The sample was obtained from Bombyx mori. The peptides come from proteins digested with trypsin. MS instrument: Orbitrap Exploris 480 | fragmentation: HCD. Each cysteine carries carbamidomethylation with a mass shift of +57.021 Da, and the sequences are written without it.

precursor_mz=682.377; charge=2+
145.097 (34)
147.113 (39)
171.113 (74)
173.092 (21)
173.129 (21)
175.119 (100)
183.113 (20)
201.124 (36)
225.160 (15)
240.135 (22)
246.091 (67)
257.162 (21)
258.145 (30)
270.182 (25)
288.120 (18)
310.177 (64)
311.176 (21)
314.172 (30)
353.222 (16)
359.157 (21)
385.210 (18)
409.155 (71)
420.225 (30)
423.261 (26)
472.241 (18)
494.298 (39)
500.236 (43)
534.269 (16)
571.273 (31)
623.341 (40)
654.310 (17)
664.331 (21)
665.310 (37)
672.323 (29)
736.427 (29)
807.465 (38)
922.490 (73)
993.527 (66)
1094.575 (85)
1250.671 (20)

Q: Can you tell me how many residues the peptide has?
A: The peptide is 13 residues long.

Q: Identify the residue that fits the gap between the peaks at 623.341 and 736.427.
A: The residue mass of leucine or isoleucine (L/I) is 113.084, which matches the gap of 113.086.

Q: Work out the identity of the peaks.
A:
  1094.575 y10
  171.113 b2
  922.490 y8
  993.527 y9
  310.177 y2
  623.341 y5
  494.298 y4
  147.113 y1
  807.465 y7
  201.124 internal VT
  145.097 internal TA-CO
  258.145 internal GVT
  314.172 internal AIE
  736.427 y6
  423.261 y3
  270.182 b3
  240.135 internal GVT-H2O
  173.092 internal TA
  359.157 internal TADA
  173.129 internal VT-CO
  1250.671 y12
  183.113 internal VT-H2O
  385.210 internal AIEA
  288.120 internal TAD
  353.222 b4-H2O

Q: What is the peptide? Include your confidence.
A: LGVTADAIEAIYK (very strong)